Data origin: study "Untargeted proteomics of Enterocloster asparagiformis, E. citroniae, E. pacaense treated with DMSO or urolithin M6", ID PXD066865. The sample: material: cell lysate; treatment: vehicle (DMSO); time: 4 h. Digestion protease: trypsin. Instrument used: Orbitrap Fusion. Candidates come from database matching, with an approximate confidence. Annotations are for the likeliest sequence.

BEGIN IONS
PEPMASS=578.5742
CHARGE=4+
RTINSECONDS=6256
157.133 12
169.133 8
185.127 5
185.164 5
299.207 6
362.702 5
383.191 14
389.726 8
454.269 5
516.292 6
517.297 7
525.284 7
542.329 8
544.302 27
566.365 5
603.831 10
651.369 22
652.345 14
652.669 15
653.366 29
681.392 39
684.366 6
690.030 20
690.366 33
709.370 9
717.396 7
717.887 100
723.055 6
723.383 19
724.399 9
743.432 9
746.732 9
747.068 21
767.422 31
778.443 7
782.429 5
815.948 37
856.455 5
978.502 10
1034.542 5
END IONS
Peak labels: b3 (299.207), int. PLGD (383.191), b8++ (389.726), y14+++ (544.302), b6 (566.365), y10++ (603.831), y11++ (653.366), b7 (681.392), y12-NH3++ (709.370), y12++ (717.887), y13++ (767.422), b8 (778.443), y14++ (815.948)
Candidates:
1. KVAPLGDPVEVNVRGYELSLR, 0.90
Modified residues: none
Chemical formula: C103H171N29O31
Precursor error: -0.8 ppm
Cleavages seen: 7 of 20
Observed mass: 2310.268 Da
Order not fixed by the main ion series: K1-A3, P4-G6, N12-R21